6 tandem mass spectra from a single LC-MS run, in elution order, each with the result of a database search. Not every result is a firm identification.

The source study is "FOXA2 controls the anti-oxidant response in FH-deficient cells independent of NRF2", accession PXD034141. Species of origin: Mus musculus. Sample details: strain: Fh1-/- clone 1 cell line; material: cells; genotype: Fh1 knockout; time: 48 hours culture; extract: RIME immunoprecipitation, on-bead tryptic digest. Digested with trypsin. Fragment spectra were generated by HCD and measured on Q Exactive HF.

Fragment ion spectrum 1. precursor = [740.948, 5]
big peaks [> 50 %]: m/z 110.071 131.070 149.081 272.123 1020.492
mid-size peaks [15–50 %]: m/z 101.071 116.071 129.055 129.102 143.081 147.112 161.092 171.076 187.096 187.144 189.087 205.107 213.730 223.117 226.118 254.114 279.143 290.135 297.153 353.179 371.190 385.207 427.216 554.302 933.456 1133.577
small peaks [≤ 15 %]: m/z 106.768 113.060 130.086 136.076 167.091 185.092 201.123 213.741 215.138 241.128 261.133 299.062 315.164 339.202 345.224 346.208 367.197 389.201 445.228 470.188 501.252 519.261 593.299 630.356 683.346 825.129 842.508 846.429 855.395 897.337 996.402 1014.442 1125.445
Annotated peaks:
147.112 y1 +K
346.208 y3 +AQ
630.356 y6 +GVQ
846.429 y8 +SE
933.456 y9 +S
1020.492 y10 +S
1133.577 y11 +I
189.087 b2 +ST
290.135 b3 +T
129.102 y1-H2O
130.086 y1-NH3
171.076 b2-H2O
272.123 b3-H2O
385.207 b4-H2O
161.092 a2
315.164 AVSG internal
339.202 LPQ internal
470.188 PQED internal
101.071 immonium Q
110.071 immonium H
Rank 1: STTLPQEDMSKNDAVSGHSQSSAAHISSSEGVQAQK picked at isotope +1, 75%; alternatively STTLPQEDMSKN(+0.98)DAVSGHSQSSAAHISSSEGVQAQK, 10%; alternatively something else, 15%

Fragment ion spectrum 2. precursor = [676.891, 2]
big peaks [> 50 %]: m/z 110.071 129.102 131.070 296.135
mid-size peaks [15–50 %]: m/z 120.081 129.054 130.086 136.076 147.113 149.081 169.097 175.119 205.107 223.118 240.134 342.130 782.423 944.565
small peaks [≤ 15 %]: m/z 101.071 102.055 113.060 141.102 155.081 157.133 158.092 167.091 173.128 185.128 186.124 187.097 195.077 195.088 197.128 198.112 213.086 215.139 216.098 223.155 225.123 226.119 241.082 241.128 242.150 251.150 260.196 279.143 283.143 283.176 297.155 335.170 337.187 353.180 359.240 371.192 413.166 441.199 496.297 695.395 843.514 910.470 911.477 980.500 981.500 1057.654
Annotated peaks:
147.113 y1 +K
260.196 y2 +I
843.514 y6
944.565 y7 +T
1057.654 y8 +I
296.135 b3 +TGH
980.500 b8
129.102 y1-H2O
130.086 y1-NH3
102.055 immonium E
110.071 immonium H
981.500 b8 iso1
Rank 1: TGHITVEK(+114.03)IIK, 90%
Calculated monoisotopic mass: 1351.7711 Da

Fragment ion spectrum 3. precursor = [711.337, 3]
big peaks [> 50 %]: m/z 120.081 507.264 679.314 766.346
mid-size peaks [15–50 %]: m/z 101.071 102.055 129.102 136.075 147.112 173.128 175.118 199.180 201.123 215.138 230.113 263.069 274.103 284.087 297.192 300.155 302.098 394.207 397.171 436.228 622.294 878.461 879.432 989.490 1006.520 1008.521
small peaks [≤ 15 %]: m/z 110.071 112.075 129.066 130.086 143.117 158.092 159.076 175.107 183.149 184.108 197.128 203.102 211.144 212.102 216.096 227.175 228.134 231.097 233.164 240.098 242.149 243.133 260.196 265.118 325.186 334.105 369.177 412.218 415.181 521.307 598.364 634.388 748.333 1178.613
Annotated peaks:
175.118 y1 +R
436.228 y4 +GGF
507.264 y5 +A
622.294 y6 +N(+0.98)
679.314 y7 +G
766.346 y8 +S
879.432 y9 +L
129.066 b2 +AG
230.113 b3 +T
158.092 y1-NH3
748.333 y8-H2O
212.102 b3-H2O
325.186 b4-H2O
412.218 b5-H2O
101.071 a2
159.076 GT internal
173.128 LS-CO internal
197.128 TL-H2O internal
201.123 LS internal
203.102 TE-CO internal
215.138 TL internal
231.097 TE internal
263.069 DM(+15.99) internal
334.105 ADM(+15.99) internal
102.055 immonium E
120.081 immonium F
Rank 1: AGTLSITEFADM(+15.99)LSGN(+0.98)AGGFR, 90%
Calculated monoisotopic mass: 2130.9892 Da

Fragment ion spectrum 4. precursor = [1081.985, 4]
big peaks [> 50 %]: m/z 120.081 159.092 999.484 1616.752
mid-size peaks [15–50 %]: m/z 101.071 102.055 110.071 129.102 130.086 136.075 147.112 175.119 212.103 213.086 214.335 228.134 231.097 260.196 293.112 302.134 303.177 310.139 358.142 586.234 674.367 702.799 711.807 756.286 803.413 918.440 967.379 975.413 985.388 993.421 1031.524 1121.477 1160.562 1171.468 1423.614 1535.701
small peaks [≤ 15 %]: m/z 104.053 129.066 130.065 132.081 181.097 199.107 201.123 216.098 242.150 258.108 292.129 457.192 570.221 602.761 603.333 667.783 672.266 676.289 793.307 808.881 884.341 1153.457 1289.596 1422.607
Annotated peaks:
147.112 y1 +K
260.196 y2 +L
603.333 y5 +DDL
674.367 y6 +A
803.413 y7 +E
918.440 y8 +D
1031.524 y9 +L
1160.562 y10 +E
1289.596 y11 +E
1616.752 y14 +PTE
808.881 y14 2+
793.307 b7
993.421 b9 +SL
1121.477 b10 +Q
676.289 b12 2+ +TE
1422.607 b13 +A
711.807 b13 2+
1535.701 b14 +I
129.102 y1-H2O
130.086 y1-NH3
975.413 b9-H2O
602.761 b11-H2O 2+
667.783 b12-NH3 2+
702.799 b13-H2O 2+
181.097 PT-H2O internal
199.107 PT internal
201.123 SL internal
213.086 DP internal
231.097 TE internal
242.150 LQ internal
258.108 QE internal
302.134 TEA internal
310.139 PDP internal
358.142 PME internal
457.192 PTEE internal
570.221 PDPME internal
586.234 PTEEE internal
672.266 PMEGEQ internal
101.071 immonium Q
102.055 immonium E
104.053 immonium M
110.071 immonium H
159.092 immonium W
1423.614 b13 iso1
Rank 1: ADPDHQESLQTEAIPDPMEGEQTWPTEEELDEADDLLK picked at isotope +3, 85%; alternatively something else, 15%
Calculated monoisotopic mass: 4320.9016 Da

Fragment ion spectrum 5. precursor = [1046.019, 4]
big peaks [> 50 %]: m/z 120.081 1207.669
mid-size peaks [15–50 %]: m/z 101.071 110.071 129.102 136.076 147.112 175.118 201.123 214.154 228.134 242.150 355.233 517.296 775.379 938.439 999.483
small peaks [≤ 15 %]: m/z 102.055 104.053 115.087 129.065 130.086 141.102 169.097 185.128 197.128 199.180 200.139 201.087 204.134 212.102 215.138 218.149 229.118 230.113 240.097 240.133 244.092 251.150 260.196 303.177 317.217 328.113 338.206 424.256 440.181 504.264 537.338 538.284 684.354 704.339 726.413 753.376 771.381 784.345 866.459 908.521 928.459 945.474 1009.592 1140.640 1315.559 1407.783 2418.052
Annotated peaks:
147.112 y1 +K
260.196 y2 +I
504.264 y4 +ED
704.339 y6 +AE
775.379 y7 +A
938.439 y8 +Y
1315.559 y11 +DDF
726.413 b6
1009.592 b9 +LVA
1140.640 b10 +M
129.102 y1-H2O
130.086 y1-NH3
212.102 AAS-H2O internal
230.113 AAS internal
240.133 PAA internal
101.071 immonium Q
102.055 immonium E
104.053 immonium M
120.081 immonium F
136.076 immonium Y
Rank 1: LKQLQDLVAMVQDDDATQVVVPAASNLDDFYAAEEDIK picked at isotope +3, 75%; alternatively LKQLQDLVAMVQDDDATQVVVPAASN(+0.98)LDDFYAAEEDIK picked at isotope +2, 10%; alternatively something else, 15%

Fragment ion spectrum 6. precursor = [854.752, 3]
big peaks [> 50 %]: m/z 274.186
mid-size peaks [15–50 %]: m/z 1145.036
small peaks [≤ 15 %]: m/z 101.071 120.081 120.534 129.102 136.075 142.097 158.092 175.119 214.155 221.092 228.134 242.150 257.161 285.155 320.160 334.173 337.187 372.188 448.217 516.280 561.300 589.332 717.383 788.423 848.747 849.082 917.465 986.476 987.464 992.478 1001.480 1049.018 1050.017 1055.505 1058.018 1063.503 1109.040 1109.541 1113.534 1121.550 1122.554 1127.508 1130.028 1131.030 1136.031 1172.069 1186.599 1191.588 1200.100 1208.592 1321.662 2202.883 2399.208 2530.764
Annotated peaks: none
Rank 1: unidentified